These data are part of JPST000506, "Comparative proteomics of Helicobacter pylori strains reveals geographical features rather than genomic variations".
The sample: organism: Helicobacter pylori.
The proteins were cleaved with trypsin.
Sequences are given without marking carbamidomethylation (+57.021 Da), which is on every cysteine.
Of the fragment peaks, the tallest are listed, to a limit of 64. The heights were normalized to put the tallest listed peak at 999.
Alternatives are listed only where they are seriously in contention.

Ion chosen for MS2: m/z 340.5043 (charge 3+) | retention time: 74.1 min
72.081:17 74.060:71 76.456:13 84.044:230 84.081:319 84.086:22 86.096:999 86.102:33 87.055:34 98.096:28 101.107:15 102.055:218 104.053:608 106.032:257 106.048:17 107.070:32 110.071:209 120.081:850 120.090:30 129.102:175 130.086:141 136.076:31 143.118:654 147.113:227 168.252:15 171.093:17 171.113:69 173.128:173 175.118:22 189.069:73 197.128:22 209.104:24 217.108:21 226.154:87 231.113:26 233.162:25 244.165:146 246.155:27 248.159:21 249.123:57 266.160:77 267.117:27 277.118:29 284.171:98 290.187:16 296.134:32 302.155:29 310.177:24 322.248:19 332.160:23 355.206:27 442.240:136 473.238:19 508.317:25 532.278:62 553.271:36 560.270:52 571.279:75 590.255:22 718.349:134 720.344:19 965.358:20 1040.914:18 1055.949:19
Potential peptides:
* MGLFESAHK (prob. 0.99)
Monoisotopic mass: 1018.4906 Da | Error: +0.5 ppm | Share of listed intensity explained: 79% | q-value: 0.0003 | Residues whose order the peaks leave open: M1-G2
Peak labels:
74.060,y1 2+
84.044,imm. E-H2O
84.081,imm. K-NH3
86.096,imm. L/I
101.107,imm. K
102.055,imm. E
104.053,imm. M
110.071,imm. H
120.081,imm. F
129.102,y1-H2O
130.086,y1-NH3
143.118,GL-CO internal
147.113,y1
171.113,GL internal
189.069,b2
209.104,AH internal
249.123,FE-CO internal
266.160,y2-H2O
277.118,FE internal
284.171,y2
296.134,SAH internal
302.155,b3
355.206,y3
442.240,y4
553.271,y5-H2O
571.279,y5
718.349,y6